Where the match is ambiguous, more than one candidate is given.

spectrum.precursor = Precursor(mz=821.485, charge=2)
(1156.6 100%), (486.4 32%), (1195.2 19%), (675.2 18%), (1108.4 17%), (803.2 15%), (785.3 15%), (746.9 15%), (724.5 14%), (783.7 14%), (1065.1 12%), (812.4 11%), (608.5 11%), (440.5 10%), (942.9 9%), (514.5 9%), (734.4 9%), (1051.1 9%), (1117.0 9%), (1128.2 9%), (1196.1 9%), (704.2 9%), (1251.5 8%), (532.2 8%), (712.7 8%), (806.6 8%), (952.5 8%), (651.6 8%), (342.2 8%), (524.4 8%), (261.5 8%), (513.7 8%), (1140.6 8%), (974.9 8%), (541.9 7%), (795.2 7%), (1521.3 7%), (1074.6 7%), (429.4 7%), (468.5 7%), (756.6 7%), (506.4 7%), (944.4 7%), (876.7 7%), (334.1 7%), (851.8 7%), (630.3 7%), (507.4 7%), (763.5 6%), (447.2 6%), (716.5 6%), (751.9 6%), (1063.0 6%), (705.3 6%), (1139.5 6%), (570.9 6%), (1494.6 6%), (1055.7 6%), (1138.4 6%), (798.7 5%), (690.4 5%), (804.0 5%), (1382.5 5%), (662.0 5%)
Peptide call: unassigned
Neutral mass: 1640.955 Da

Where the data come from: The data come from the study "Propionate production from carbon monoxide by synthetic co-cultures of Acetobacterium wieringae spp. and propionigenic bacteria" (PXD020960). Species in the dataset: Acetobacterium wieringae and Anaerotignum neopropionicum DSM 3847. Recorded for this sample: strain: Acetobacterium wieringae strain JM + Anaerotignum neopropionicum DSM 3847; material: cell pellet; treatment: carbon monoxide with 20 mM acetate; medium: basal medium with 1 mM formate, 0.1 g/L yeast extract, 20 mM acetate, CO/N2/CO2 (50:30:20) headspace; time: day 15; extract: SDS lysate, in-gel trypsin digest; fraction: gel slice 2. Proteins were digested with trypsin. Instrument: LTQ Orbitrap; fragmentation: CID. The fragment scans are low resolution (about ±0.5 m/z).